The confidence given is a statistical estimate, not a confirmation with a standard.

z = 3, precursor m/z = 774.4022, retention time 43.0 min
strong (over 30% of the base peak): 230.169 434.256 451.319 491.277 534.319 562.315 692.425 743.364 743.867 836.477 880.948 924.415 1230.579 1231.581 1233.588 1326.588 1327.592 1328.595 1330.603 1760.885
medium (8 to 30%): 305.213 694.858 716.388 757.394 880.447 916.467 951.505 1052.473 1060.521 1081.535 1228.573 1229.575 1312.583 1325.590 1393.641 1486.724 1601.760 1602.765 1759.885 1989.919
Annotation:
ion	m/z
y1	451.319
y4	692.425
y6	836.477
y7	951.505
y16	1759.885
y16²⁺	880.447
b1	434.256
b2	491.277
b3	562.315
b5	716.388
b7	916.467
b9	1060.521
b13²⁺	743.364
y12-NH3²⁺	694.858
a3	534.319
cleaved tag	305.213
b13²⁺ iso1	743.867
y16²⁺ iso1	880.948
y16 iso1	1760.885
Peptide: (+304.21)-EGAPGAEGSPGRDGSP(+15.99)GAK(+304.21) (prob. 0.70) / another sequence or form (prob. 0.30)
Measured neutral mass: 2320.185 Da

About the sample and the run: Origin (species): Homo sapiens. The study asks whether the natural product sanglifehrin A, which targets the collagen chaperone cyclophilin B, reduces collagen secretion by activated myofibroblasts. The secreted proteins of TGF-beta1-stimulated IMR-90 lung fibroblasts, with and without sanglifehrin A, were profiled by TMT-labelled quantitative proteomics. Each run holds a fraction of one multiplexed pool. Conditioned medium (secretome) of IMR-90 fibroblasts; trypsin digestion, TMT labelling, pooling and fractionation; LC-MS/MS on an Orbitrap Fusion Lumos. Recorded for this sample: strain: IMR-90; material: lung fibroblast culture supernatant (secretome); method: TMT multiplexed, Orbitrap Fusion Lumos; extract: tryptic peptides. The digestion used trypsin.